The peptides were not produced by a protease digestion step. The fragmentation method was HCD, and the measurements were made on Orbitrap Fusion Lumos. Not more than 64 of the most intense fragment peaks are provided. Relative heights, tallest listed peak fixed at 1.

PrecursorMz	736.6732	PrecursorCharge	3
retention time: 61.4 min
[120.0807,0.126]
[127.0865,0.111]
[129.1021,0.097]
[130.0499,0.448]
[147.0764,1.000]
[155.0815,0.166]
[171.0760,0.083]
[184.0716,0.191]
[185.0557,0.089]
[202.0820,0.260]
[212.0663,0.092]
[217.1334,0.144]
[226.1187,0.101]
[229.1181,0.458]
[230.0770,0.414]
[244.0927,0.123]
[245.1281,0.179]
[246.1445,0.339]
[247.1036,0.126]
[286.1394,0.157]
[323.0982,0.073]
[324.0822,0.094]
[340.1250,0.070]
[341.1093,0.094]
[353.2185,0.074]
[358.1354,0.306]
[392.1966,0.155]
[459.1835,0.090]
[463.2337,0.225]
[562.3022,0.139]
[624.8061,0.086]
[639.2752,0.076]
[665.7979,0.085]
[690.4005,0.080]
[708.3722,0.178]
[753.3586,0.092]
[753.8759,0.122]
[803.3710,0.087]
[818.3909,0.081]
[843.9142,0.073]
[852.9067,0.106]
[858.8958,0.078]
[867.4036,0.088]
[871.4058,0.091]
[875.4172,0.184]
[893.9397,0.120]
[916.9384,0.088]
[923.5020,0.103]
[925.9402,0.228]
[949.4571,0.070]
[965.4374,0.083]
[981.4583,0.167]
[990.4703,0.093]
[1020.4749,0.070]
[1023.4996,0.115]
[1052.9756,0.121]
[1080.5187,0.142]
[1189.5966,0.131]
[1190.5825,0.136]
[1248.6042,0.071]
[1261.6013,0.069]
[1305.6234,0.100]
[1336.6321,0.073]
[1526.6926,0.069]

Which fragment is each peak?
m/z 147.0764: y1 +Q
m/z 246.1445: y2 +V
m/z 708.3722: y6
m/z 923.5020: y8 +SK
m/z 1189.5966: y10 +HE
m/z 1336.6321: y11 +M[Oxidation]
m/z 753.8759: y13 2+ +GI
m/z 818.3909: y14 2+ +E
m/z 875.4172: y15 2+ +N
m/z 925.9402: y16 2+ +T
m/z 230.0770: b2 +ND
m/z 358.1354: b3 +Q
m/z 459.1835: b4 +T
m/z 130.0499: y1-NH3
m/z 229.1181: y2-NH3
m/z 893.9397: y16-CH4SO 2+
m/z 916.9384: y16-H2O 2+
m/z 981.4583: y17-NH3 2+
m/z 212.0663: b2-H2O
m/z 340.1250: b3-H2O
m/z 341.1093: b3-NH3
m/z 202.0820: a2
m/z 217.1334: int PF-CO
m/z 244.0927: int DQ
m/z 245.1281: int PF
m/z 392.1966: int PFF
m/z 463.2337: int PFFA
m/z 562.3022: int PFFAV
m/z 120.0807: immonium F

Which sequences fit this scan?
#1 NDQTNEGIM[Oxidation]HESKPFFAVQ (99%)